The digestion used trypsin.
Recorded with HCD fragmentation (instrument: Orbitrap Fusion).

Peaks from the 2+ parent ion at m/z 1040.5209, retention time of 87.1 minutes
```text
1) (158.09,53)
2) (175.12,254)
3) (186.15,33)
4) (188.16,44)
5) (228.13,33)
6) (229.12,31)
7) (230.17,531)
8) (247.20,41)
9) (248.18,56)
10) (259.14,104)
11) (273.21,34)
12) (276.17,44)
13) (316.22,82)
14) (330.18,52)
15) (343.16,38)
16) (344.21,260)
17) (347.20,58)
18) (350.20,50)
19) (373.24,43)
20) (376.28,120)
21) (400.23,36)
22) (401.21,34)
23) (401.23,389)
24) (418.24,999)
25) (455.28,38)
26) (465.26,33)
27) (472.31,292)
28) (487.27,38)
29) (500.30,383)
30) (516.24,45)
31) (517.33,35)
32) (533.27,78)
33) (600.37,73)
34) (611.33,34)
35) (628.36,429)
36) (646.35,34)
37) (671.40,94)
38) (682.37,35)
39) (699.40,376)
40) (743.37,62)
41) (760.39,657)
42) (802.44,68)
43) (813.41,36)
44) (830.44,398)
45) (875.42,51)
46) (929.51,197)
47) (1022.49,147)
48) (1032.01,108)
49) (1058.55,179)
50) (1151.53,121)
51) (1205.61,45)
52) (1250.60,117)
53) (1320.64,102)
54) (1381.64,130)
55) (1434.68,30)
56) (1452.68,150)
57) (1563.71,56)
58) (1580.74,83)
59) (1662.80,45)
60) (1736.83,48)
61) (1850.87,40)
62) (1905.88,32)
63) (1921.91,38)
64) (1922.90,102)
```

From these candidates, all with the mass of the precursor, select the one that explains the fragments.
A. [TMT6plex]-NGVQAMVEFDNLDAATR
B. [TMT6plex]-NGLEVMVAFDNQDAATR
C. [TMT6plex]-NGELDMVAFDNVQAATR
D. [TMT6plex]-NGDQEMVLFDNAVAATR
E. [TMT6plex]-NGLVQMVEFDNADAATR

Select A ([TMT6plex]-NGVQAMVEFDNLDAATR).

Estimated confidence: confident
Peak identities:
- 158.09: y1-NH3
- 175.12: y1
- 228.13: int(VQ)
- 229.12: int(VE)
- 230.17: cleaved tag
- 259.14: y2-NH3
- 276.17: y2
- 316.22: a1
- 330.18: y3-NH3
- 343.16: int(DNL)
- 344.21: b1
- 347.20: y3
- 373.24: a2
- 400.23: y4-H2O
- 401.21: y4-NH3
- 401.23: b2
- 418.24: y4
- 472.31: a3
- 500.30: b3
- 516.24: y5-NH3
- 533.27: y5
- 600.37: a4
- 611.33: b4-NH3
- 628.36: b4
- 646.35: y6
- 671.40: a5
- 682.37: b5-NH3
- 699.40: b5
- 743.37: y7-NH3
- 760.39: y7
- 802.44: a6
- 813.41: b6-NH3
- 830.44: b6
- 875.42: y8
- 929.51: b7
- 1022.49: y9
- 1032.01: parent-NH3++
- 1058.55: b8
- 1151.53: y10
- 1205.61: b9
- 1250.60: y11
- 1320.64: b10
- 1381.64: y12
- 1434.68: b11
- 1452.68: y13
- 1563.71: y14-NH3
- 1580.74: y14
- 1662.80: b13
- 1736.83: y16